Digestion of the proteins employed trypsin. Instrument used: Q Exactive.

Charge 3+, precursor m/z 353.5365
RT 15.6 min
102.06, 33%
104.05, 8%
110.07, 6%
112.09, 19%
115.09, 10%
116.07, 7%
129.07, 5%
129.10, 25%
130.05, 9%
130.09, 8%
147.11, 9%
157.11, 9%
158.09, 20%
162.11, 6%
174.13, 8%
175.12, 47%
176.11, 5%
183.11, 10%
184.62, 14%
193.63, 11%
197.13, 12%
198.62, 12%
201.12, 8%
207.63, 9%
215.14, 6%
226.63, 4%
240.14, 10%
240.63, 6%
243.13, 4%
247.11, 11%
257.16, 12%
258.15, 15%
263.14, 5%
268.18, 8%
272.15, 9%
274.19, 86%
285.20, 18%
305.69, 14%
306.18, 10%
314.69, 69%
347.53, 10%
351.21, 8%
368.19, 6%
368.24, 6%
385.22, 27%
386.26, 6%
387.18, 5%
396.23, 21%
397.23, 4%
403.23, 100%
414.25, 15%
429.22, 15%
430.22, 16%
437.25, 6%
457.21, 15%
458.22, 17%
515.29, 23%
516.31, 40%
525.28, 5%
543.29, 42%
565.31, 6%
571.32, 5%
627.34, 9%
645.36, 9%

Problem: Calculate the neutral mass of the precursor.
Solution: (m/z − 1.00728) × 3 = 1057.588 Da.

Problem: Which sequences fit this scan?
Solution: RKEEIEVR
Assignment confidence: 99%

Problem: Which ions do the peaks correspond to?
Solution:
- 102.06: Imm-E
- 112.09: Imm-R-NH3
- 157.11: y1-H2O
- 158.09: y1-NH3
- 175.12: y1
- 198.62: b3-H2O++
- 207.63: b3++
- 215.14: int EI-CO
- 243.13: int EI
- 257.16: y2-NH3
- 263.14: b4-H2O++
- 268.18: b2-NH3
- 272.15: b4++
- 274.19: y2
- 285.20: b2
- 347.53: precursor-H2O+++
- 385.22: y3-H2O
- 396.23: b3-H2O
- 403.23: y3
- 414.25: b3
- 515.29: a4
- 516.31: y4
- 525.28: b4-H2O
- 543.29: b4
- 627.34: y5-H2O
- 645.36: y5

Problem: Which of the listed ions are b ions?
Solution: b2, b3 and b4.

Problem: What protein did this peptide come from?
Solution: Chaperone protein DnaK (dnaK, A0AAP3YCW6), residues 499 to 506.

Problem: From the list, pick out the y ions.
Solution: y1, y2, y3, y4 and y5.